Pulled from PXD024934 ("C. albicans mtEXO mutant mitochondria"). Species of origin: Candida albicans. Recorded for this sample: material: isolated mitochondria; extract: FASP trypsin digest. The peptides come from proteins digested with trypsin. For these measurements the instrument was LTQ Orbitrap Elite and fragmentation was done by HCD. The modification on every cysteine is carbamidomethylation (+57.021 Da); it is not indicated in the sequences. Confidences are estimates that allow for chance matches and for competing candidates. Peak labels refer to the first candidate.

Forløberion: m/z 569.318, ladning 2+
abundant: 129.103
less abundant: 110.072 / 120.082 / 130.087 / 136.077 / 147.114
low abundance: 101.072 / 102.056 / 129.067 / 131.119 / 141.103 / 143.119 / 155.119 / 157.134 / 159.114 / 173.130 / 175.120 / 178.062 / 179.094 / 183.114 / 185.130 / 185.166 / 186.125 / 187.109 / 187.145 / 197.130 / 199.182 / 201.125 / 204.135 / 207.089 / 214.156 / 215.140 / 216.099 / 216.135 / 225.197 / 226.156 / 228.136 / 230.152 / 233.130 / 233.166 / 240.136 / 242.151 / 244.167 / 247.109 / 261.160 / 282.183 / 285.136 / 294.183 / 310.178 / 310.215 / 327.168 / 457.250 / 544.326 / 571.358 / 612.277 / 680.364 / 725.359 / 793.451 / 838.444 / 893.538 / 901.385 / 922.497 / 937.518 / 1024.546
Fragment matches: Imm-E at 102.056; Imm-F at 120.082; y1-H2O+ at 129.103; y1-NH3+ at 130.087; y1+ at 147.114; y2-H2O+ at 186.125; y2-NH3+ at 187.109; y2+ at 204.135; b2+ at 216.135; b3-H2O+ at 327.168; y6+ at 680.364; y7+ at 793.451; y8+ at 922.497
Peptide: SKELFESIGK (confidence 0.90)
Bonds covered: 5 of 9
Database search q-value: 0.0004
Source protein: Exocyst complex protein EXO70 (EXO70, Q5AH25)
Position in protein: 22-31
Stretches of unproven order: S1-K2, F5-I8